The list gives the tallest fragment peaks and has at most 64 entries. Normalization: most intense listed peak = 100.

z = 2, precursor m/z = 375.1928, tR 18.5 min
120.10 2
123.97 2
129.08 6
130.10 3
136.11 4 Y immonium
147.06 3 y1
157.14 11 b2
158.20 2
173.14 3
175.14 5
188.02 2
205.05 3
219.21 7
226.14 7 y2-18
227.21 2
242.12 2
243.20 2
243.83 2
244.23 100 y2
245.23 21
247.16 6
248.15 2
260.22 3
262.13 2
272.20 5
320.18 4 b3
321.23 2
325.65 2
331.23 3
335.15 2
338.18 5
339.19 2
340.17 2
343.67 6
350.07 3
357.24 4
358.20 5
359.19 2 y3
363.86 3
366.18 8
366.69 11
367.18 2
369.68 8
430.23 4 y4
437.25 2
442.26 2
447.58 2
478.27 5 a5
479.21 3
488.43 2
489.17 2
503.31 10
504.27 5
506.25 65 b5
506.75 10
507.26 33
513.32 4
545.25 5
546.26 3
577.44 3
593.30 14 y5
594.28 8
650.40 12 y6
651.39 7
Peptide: VGYADPK (99%)
Elemental formula: C34H52N8O11
Calculated monoisotopic mass: 748.3756 Da
Intensity explained: 48%
Cleavages seen: 6 of 6
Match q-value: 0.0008
Observed mass: 748.371 Da

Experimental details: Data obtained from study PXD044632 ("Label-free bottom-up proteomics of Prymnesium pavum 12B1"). Sample organism: Prymnesium parvum. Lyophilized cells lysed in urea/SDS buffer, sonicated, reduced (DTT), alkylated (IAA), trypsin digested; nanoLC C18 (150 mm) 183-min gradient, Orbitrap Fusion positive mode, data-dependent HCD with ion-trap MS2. Experimental condition: strain: 12B1; material: lyophilized cell pellet; extract: tryptic peptides (urea/SDS lysate). Protease: trypsin. Setup: Orbitrap Fusion, CID. MS2 resolution: low (0.5 m/z tolerance).